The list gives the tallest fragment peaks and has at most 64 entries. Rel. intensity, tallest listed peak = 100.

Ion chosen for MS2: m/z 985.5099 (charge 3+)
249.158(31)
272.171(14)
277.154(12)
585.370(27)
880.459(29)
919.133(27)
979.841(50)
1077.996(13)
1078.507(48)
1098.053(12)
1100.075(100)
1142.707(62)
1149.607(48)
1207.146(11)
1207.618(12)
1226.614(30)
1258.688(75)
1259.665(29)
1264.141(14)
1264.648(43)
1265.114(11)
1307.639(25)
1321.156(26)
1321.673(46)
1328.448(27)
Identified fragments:
249.158: internal LY-CO
272.171: y2
277.154: internal LY
585.370: y5
979.841: prec-NH3^3+
1100.075: y19^2+
1149.607: y20^2+
1258.688: y11
1264.141: y22^2+
1321.156: y23^2+
Best candidate: LSLNNDVSAQLKEHFGPQLYDTVIPR, fairly confident
Chemical formula: C132H208N36O41; Calculated monoisotopic mass: 2953.5298 Da; Share of listed intensity explained: 48%; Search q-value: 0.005; Protein: Uncharacterized protein PP_0002 (PP_0002, P0A149); Protein's organism: Pseudomonas putida; Neutral mass: 2953.508 Da

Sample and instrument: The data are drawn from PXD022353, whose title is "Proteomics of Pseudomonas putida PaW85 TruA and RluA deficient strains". The sample derives from Pseudomonas putida KT2440. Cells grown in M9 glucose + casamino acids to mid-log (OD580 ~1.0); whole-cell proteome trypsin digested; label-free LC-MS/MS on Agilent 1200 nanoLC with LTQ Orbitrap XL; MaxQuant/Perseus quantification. Conditions of this sample: strain: PaW85 (KT2440 isogenic); material: whole cells; genotype: rluA deletion; medium: M9 glucose + casamino acids; time: mid-log phase. Proteins were proteolysed with trypsin. The data come from LTQ Orbitrap XL.